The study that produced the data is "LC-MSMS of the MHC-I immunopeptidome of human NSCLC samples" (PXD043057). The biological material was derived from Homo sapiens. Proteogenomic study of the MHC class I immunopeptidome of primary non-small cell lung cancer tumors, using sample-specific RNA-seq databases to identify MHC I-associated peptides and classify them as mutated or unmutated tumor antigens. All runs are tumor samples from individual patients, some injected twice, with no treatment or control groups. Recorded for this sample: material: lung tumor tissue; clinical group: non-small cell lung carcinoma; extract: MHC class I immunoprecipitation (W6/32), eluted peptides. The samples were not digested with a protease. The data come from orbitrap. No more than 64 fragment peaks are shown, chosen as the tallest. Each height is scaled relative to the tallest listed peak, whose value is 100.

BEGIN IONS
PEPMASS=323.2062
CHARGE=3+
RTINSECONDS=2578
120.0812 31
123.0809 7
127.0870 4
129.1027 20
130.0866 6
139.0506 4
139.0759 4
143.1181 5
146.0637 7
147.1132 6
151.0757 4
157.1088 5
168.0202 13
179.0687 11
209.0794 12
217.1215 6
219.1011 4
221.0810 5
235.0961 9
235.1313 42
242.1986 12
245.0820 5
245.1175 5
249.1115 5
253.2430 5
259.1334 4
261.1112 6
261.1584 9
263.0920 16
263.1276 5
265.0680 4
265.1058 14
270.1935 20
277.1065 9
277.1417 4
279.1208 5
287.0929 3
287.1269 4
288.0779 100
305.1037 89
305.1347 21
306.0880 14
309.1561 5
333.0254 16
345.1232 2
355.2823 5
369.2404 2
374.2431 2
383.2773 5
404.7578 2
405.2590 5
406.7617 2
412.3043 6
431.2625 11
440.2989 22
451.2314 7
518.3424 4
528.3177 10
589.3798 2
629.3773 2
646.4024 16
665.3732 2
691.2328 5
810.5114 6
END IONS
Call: RILGPGLNK
How sure: very strong, 99%
Runners-up: nothing close
Calculated monoisotopic mass: 966.5974 Da
Explained intensity: 20%
Neutral mass: 966.597 Da
Residues whose order the peaks leave open: R1-I2
Peak labels:
b4	440.2989
y1-H2O	129.1027
b2	270.1935
a2	242.1986
y4	431.2625
y5	528.3177
y2	261.1584
y1	147.1132
y1-NH3	130.0866
a4	412.3043
b3	383.2773
a3	355.2823
b2-NH3²⁺	127.0870
y3	374.2431